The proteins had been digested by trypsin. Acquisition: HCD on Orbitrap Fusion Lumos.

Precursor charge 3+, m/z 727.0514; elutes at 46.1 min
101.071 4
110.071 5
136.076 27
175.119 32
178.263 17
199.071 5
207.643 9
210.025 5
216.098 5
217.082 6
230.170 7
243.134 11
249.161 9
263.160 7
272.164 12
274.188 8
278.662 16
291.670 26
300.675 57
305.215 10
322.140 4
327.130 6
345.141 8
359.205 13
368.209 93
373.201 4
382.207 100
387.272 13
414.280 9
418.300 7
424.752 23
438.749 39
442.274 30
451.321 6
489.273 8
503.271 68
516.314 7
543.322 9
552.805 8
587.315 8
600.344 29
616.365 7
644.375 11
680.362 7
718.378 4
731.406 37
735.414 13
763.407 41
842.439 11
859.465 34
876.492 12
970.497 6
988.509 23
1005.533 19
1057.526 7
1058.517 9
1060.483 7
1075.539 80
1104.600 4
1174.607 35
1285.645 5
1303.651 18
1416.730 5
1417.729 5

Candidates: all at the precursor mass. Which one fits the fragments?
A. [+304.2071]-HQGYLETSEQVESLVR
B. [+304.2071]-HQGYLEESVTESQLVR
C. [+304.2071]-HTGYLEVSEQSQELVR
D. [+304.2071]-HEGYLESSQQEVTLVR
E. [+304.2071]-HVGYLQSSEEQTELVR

Choice C ([+304.2071]-HTGYLEVSEQSQELVR). Ion matches (b and y): 4 for A, 5 for B, 25 for C, 4 for D and 5 for E.

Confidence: high
Peak labels:
175.119,y1
274.188,y2
387.272,y3
516.314,y4
644.375,y5
731.406,y6
859.465,y7
988.509,y8
1075.539,y9
1174.607,y10
1303.651,y11
1416.730,y12
442.274,b1
543.322,b2
272.164,b2++
600.344,b3
300.675,b3++
763.407,b4
382.207,b4++
876.492,b5
438.749,b5++
1005.533,b6
503.271,b6++
1104.600,b7
552.805,b7++
842.439,y7-NH3
970.497,y8-H2O
1057.526,y9-H2O
1058.517,y9-NH3
1285.645,y11-H2O
263.160,b2-H2O++
291.670,b3-H2O++
373.201,b4-H2O++
587.315,b8-H2O++
414.280,a1
735.414,a4
199.071,internal SE-H2O
216.098,internal QS
217.082,internal SE
243.134,internal LE
322.140,internal TGY
327.130,internal SEQ-H2O
345.141,internal SEQ
101.071,immonium Q
110.071,immonium H
136.076,immonium Y
305.215,intact tag
1417.729,y12 iso1